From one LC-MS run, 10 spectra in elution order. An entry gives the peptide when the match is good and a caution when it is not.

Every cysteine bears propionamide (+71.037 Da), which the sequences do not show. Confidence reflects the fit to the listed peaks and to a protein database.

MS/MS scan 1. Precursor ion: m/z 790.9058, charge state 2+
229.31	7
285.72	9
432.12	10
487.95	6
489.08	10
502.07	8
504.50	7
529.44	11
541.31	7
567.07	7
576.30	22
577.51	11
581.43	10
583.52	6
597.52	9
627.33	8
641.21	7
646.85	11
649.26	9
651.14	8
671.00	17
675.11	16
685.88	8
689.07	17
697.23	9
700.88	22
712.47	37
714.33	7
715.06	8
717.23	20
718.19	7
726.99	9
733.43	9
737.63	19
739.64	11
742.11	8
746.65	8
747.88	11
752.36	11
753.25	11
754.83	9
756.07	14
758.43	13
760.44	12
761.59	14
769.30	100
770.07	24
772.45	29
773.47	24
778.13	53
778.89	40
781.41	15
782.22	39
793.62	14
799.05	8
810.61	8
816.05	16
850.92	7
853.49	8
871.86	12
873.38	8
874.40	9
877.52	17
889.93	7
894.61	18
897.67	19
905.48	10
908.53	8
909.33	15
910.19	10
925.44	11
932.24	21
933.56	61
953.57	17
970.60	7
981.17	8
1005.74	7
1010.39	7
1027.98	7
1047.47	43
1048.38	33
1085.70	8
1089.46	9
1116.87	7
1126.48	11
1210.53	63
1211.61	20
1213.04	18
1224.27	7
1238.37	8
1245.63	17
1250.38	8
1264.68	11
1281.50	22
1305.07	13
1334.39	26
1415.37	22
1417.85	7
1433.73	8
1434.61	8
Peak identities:
  712.47 y7
  769.30 y8
  1047.47 y10
  1210.53 y11
  1281.50 y12
  641.21 y12^2
  1433.73 b14
  541.31 y5-NH3
  781.41 parent-H2O^2
  782.22 parent-NH3^2
  1048.38 y10+i
  1211.61 y11+i
  1434.61 b14+i
Ranking:
1. INAAYDYGGPQLAVK picked at isotope +1 (75%)
2. IN[Deamidated]AAYDYGGPQLAVK (20%)
Source protein: LytR family transcriptional regulator (CPZ25_009780, A0A4P9CA86)

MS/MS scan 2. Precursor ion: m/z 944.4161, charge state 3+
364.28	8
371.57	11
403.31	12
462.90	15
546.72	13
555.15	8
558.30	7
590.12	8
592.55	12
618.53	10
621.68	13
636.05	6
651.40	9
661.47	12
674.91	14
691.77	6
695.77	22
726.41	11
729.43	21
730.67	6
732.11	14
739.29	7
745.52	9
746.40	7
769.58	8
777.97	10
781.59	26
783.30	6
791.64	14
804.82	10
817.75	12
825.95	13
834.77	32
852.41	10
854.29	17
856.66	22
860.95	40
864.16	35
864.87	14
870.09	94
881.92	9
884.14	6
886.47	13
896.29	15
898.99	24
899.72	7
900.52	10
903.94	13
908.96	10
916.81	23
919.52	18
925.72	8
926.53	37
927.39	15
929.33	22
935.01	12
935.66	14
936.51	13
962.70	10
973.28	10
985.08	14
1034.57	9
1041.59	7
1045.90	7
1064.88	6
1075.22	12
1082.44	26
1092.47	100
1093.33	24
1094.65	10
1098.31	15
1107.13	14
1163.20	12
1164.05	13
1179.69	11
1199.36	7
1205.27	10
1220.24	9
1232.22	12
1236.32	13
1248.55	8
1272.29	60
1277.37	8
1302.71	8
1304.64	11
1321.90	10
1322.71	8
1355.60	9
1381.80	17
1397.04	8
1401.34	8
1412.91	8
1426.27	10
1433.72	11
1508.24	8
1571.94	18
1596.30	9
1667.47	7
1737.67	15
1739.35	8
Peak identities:
  403.31 y3
  618.53 y5
  781.59 y6
  896.29 y7
  1092.47 y9
  1571.94 y13
  898.99 y15^2
  1082.44 y18^2
  1220.24 y20^2
  852.41 y21^3
  555.15 b4
  1034.57 b8
  1433.72 b11
  834.77 b13^2
  870.09 b14^2
  1107.13 b18^2
  1272.29 b21^2
  860.95 b14-H2O^2
  364.28 a3
  1093.33 y9+i
Ranking:
1. LYDYIHDNPQCM[Oxidation]SAPVDYTNDIR picked at isotope +1 (75%)
2. LYDYIHDN[Deamidated]PQCM[Oxidation]SAPVDYTNDIR (20%)
3. LYDYIHDNPQ[Deamidated]CM[Oxidation]SAPVDYTNDIR (5%)
Source protein: Butyryl-CoA:acetate CoA-transferase (CPZ25_020360, A0A4P9CD14)

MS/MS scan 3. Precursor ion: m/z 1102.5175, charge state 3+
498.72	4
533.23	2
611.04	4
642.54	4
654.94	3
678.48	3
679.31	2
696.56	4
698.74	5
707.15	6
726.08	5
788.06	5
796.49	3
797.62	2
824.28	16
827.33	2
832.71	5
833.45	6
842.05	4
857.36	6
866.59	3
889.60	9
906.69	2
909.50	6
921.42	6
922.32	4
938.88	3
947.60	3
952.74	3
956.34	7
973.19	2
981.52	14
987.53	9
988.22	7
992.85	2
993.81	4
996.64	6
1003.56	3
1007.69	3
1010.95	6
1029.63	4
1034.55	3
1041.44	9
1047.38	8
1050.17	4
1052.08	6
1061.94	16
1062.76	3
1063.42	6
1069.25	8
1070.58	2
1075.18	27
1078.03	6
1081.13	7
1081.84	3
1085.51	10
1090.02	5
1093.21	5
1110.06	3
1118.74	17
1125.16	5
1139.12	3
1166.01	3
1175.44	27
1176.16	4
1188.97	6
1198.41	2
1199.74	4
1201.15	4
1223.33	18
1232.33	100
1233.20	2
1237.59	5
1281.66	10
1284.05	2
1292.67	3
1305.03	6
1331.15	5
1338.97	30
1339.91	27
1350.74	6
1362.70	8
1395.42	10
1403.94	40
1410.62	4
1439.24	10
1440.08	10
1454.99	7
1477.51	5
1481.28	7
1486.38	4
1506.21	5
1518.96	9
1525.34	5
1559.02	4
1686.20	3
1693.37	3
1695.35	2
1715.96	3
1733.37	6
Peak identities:
  533.23 y5
  889.60 y15^2
  1061.94 y18^2
  1118.74 y19^2
  1175.44 y20^2
  1232.33 y21^2
  1281.66 y22^2
  1338.97 y23^2
  1403.94 y24^2
  1439.24 y25^2
  956.34 b8
  1223.33 y21-H2O^2
  1041.44 a9
  824.28 y7 or b7-H2O
Ranking:
1. YYTAEDVNINTQDIAYM[Oxidation]QETTKYVTGTR picked at isotope +1 (98%)
Theoretical neutral mass: 3303.5242 Da
Share of listed intensity explained: 41%
Source protein: Glu/Leu/Phe/Val dehydrogenase (CPZ25_019405, A0A4P9CF56)

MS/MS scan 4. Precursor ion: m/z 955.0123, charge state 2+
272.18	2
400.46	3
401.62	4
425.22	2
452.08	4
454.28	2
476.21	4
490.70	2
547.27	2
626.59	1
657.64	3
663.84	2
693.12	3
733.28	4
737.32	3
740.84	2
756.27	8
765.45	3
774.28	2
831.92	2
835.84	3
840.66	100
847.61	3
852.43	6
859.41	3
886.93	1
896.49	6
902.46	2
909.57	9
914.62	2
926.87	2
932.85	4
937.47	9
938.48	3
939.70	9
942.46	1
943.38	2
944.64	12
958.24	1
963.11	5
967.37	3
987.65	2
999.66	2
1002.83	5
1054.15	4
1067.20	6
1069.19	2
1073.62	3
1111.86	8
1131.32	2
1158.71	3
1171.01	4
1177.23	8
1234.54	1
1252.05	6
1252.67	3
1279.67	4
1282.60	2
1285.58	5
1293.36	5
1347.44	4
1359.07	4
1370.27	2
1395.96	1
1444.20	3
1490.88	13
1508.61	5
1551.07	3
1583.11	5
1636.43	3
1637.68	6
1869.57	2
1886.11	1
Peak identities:
  272.18 y2
  1285.58 y11
  840.66 y15^2
  967.37 b9
  1282.60 b12
  1508.61 b14
  1490.88 b14-H2O
Ranking:
1. DIPPVTDTQSLDIIQPR picked at isotope +1 (99%)
Theoretical neutral mass: 1907.0000 Da
Share of listed intensity explained: 35%
Source protein: UPF0182 protein CPZ25_011895 (CPZ25_011895, A0A4P9C8Z3)

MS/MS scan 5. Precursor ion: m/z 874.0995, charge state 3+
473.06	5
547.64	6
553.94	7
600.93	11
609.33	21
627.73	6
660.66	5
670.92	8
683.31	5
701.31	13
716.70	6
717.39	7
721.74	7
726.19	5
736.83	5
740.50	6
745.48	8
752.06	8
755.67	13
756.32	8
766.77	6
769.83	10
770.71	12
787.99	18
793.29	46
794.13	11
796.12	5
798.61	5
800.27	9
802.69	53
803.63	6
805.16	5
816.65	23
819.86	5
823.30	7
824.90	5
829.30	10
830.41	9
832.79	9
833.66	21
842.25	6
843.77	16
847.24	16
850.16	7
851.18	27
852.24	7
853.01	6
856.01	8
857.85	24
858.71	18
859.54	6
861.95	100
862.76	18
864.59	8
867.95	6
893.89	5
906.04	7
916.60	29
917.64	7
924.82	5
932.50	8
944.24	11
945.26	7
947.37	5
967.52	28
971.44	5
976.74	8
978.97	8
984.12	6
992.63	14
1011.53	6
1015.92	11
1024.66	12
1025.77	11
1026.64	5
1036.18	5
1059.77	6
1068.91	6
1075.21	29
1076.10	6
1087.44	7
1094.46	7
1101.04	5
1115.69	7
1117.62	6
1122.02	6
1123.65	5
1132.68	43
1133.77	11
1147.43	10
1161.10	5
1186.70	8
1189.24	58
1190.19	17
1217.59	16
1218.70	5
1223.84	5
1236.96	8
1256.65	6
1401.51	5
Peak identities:
  1117.62 y10
  916.60 y16^2
  1024.66 y18^2
  1075.21 y19^2
  1132.68 y20^2
  755.67 y20^3
  1189.24 y21^2
  793.29 y21^3
  992.63 b18-H2O^2
  802.69 y14^2 or y7
Ranking:
1. EILDTDTVEYEGHDISLAAPFKR picked at isotope +1 (70%)

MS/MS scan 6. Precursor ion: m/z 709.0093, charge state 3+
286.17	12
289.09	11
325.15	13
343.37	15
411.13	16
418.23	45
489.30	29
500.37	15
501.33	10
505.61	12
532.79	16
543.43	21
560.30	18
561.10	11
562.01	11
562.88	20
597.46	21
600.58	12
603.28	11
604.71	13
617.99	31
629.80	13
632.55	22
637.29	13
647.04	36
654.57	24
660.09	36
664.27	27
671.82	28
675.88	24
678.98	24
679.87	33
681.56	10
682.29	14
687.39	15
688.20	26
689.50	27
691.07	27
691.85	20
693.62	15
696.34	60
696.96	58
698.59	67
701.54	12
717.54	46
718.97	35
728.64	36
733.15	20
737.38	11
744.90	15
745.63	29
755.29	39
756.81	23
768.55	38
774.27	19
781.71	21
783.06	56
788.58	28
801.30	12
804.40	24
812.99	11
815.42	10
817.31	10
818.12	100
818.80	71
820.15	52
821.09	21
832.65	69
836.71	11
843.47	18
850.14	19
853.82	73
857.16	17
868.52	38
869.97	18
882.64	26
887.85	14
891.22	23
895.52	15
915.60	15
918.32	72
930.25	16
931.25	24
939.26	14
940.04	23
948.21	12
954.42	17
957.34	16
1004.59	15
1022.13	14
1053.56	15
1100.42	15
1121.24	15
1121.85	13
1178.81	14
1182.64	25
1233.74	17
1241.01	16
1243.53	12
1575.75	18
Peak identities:
  289.09 y2
  418.23 y3
  489.30 y4
  560.30 y5
  820.15 y7
  1004.59 y9
  818.12 y15^2
  948.21 y17^2
  343.37 b3
  664.27 b6
  1233.74 b11
  717.54 b13^2
  783.06 b14^2
  818.80 b15^2
  853.82 b16^2
  918.32 b17^2
  325.15 b3-H2O
  891.22 y8 or y16^2
  821.09 y7+i
Ranking:
1. TQIFSSDNQVIAEMAAENR picked at isotope +1 (98%)
Theoretical neutral mass: 2122.9953 Da
Share of listed intensity explained: 29%
Source protein: Penicillin-binding protein 1A (CPZ25_019025, A0A4P9CC83)

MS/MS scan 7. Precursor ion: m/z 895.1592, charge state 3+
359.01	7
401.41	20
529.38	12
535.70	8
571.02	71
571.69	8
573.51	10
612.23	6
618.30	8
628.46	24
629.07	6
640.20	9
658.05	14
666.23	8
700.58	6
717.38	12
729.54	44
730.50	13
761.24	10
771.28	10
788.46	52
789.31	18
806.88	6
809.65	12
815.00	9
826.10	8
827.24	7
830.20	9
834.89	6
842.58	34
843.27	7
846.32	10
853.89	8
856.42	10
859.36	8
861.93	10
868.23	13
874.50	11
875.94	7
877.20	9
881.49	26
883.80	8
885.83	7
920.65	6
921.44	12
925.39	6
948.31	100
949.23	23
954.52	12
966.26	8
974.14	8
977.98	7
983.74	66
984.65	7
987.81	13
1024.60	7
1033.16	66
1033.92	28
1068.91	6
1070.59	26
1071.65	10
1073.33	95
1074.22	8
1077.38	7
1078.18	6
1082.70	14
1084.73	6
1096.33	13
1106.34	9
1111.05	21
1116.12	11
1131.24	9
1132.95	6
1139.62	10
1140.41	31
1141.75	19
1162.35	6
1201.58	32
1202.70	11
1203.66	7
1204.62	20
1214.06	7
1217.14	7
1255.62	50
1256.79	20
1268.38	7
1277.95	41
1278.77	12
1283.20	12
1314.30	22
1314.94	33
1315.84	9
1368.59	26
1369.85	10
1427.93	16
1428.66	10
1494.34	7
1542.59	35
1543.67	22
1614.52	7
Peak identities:
  401.41 y3
  529.38 y4
  729.54 y6
  571.02 y10^2
  1255.62 y11
  628.46 y11^2
  1368.59 y12
  806.88 y14^2
  948.31 y18^2
  983.74 y19^2
  1033.16 y20^2
  1082.70 y21^2
  1139.62 y22^2
  1204.62 y23^2
  1277.95 y24^2
  618.30 b5
  717.38 b6
  788.46 b7
  1070.59 b11
  1201.58 b12
  1314.94 b13
  658.05 b13^2
  1427.93 b14
  1542.59 b15
  921.44 b18^2
  1141.75 b22^2
  925.39 b9-NH3
  535.70 b11^2 or y9^2
  842.58 y7 or y15^2
  730.50 y6+i
  789.31 b7+i
  1071.65 b11+i
  1202.70 b12+i
  1256.79 y11+i
  1315.84 b13+i
  1543.67 b15+i
Ranking:
1. KFENVVAPGGAMIIN[Deamidated]ANLISLKPER picked at isotope +1 (65%)
2. KFENVVAPGGAMIINAN[Deamidated]LISLKPER picked at isotope +1 (20%)
Source protein: 2-oxoacid:ferredoxin oxidoreductase subunit gamma (CPZ25_019430, A0A4P9CCN2)

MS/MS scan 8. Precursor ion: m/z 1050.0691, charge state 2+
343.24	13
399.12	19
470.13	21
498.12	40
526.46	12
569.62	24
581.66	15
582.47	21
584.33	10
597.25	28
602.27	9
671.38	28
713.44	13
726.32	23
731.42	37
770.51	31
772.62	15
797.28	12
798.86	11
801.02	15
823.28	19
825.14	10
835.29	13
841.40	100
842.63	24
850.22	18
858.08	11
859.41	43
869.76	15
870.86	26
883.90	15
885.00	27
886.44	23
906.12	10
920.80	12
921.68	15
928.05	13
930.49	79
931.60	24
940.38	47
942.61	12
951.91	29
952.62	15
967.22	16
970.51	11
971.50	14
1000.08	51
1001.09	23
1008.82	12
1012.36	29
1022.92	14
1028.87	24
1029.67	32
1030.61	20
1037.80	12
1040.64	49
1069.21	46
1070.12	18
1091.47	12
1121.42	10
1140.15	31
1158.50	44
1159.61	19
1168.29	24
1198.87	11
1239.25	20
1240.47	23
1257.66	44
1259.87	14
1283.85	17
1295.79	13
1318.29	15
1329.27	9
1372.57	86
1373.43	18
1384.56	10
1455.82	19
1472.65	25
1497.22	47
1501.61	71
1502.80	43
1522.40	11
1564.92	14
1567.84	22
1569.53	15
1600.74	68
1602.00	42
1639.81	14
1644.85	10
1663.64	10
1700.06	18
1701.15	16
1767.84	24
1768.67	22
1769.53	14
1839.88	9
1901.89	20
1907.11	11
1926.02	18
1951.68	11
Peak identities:
  602.27 y6
  731.42 y7
  859.41 y8
  930.49 y9
  1029.67 y10
  1158.50 y11
  1257.66 y12
  1372.57 y13
  1501.61 y14
  1600.74 y15
  801.02 y15^2
  1700.06 y16
  1901.89 y18
  1000.08 y19^2
  399.12 b4
  498.12 b5
  597.25 b6
  726.32 b7
  841.40 b8
  940.38 b9
  1069.21 b10
  1567.84 b15
  1767.84 b17
  584.33 y6-H2O
  823.28 b8-H2O
  470.13 a5
  1040.64 parent-H2O^2
  931.60 y9+i
  1030.61 y10+i
  1070.12 b10+i
  1159.61 y11+i
  1373.43 y13+i
  1502.80 y14+i
  1701.15 y16+i
  1768.67 b17+i
Ranking:
1. VPMAVVEDVEVAKEAAEAIK picked at isotope +1 (99%)
Theoretical neutral mass: 2097.1028 Da
Share of listed intensity explained: 53%
Source protein: Acetyl-CoA synthase subunit gamma (CPZ25_018695, A0A4V1GMH0)

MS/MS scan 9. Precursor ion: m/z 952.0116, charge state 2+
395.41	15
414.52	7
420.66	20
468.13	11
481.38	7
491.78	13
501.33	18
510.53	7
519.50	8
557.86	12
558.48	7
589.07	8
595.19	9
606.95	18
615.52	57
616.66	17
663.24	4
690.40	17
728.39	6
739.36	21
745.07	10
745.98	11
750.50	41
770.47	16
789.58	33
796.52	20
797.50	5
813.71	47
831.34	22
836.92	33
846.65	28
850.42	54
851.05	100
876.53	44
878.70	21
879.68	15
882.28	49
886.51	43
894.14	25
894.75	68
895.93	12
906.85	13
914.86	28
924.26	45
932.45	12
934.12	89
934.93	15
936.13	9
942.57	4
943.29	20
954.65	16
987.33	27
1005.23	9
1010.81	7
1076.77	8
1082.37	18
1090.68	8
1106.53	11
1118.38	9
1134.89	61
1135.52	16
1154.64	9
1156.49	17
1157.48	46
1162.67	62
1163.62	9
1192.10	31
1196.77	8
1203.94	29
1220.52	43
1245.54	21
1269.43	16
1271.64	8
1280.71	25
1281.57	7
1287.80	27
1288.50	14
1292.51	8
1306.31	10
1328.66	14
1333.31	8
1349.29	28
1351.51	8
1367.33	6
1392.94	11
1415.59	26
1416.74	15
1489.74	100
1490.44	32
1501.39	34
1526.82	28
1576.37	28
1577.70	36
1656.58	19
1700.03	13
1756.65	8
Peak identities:
  558.48 y6
  615.52 y7
  728.39 y8
  1135.52 y11
  1392.94 y14
  1489.74 y15
  894.75 y18^2
  1287.80 b12
  663.24 b7-NH3
  1156.49 b11-H2O
  595.19 a6
  739.36 a8
  942.57 parent-H2O^2
  616.66 y7+i
Ranking:
1. NPNSPIGSFLFLGPTGVGK picked at isotope +1 (55%)
2. NPN[Deamidated]SPIGSFLFLGPTGVGK (40%)
Source protein: Chaperone protein ClpB (clpB, A0A4P9C3N4)

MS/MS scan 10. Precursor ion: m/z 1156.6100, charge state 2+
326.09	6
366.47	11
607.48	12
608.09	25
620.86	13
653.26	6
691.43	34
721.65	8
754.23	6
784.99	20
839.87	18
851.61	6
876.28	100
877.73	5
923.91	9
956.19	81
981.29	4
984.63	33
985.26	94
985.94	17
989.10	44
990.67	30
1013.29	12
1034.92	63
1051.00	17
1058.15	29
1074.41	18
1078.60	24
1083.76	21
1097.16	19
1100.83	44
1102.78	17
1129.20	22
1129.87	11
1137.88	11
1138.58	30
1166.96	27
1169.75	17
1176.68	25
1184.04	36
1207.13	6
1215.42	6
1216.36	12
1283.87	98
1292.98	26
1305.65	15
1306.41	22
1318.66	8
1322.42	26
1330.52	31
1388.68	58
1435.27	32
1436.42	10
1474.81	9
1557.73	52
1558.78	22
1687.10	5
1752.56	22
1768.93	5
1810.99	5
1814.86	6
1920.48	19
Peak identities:
  876.28 y9
  989.10 y10
  1215.42 y12
  1330.52 y13
  1557.73 y15
  984.63 y19^2
  1034.92 y20^2
  754.23 b7
  981.29 b9
  1322.42 b12
  326.09 b3-H2O
  1078.60 b10-H2O
  1305.65 b12-NH3
  1474.81 b14-H2O
  608.09 y12^2 or b6-NH3
  1558.78 y15+i
Ranking:
1. IETPALENIDLLLGSDGGENLK picked at isotope +1 (90%)
Theoretical neutral mass: 2310.1955 Da
Share of listed intensity explained: 31%
Source protein: Histidine--tRNA ligase (hisS, A0A4P9C898)

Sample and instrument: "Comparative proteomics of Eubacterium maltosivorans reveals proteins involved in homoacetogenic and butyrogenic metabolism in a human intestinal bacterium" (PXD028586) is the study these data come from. Sample from Eubacterium maltosivorans. Eubacterium maltosivorans, a human intestinal acetogen, was grown on lactate plus acetate, on H2/CO2, or on glucose to find proteins involved in lactate use and in the Wood-Ljungdahl pathway. Cell proteomes from each growth condition (three biological replicates each) were compared. Experimental condition: material: cells; time: late exponential phase. Enzyme: trypsin. Which instrument and fragmentation? LTQ Orbitrap and CID. The fragment scans are low resolution (about ±0.5 m/z).